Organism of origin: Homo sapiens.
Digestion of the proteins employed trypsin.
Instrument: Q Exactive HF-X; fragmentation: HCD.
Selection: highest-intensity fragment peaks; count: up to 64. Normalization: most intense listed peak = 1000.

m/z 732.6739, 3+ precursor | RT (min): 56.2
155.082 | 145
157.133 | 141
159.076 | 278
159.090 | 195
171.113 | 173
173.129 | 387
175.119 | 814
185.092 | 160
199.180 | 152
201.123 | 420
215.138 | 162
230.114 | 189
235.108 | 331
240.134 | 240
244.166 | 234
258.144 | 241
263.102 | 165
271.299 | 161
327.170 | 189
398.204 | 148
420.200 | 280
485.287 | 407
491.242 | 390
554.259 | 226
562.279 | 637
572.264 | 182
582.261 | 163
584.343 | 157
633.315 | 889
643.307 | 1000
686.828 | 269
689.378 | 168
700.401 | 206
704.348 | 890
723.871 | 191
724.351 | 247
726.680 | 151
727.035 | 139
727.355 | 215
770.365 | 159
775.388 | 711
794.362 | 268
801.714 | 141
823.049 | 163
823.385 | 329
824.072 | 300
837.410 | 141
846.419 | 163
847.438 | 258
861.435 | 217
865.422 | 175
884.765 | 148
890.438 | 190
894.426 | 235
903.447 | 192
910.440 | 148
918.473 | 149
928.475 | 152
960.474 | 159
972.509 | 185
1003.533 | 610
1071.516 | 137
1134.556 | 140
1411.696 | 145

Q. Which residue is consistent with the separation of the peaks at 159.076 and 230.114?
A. The gap is 71.038, which matches alanine (A), residue mass 71.037.

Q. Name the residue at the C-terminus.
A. Arginine, R.

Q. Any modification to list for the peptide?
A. None.

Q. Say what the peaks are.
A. 175.119 y1; 420.200 y4; 491.242 y5; 562.279 y6; 633.315 y7; 704.348 y8; 775.388 y9; 846.419 y10; 903.447 y11; 960.474 y12; 643.307 y17^2; 686.828 y18^2; 159.076 b2; 230.114 b3; 572.264 b7-H2O; 726.680 precursor-H2O^3; 155.082 internal PG; 185.092 internal SP; 235.108 internal SF

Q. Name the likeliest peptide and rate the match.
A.
- SAASSSVSFSPGGGGGGAAAAAAAACR: 99%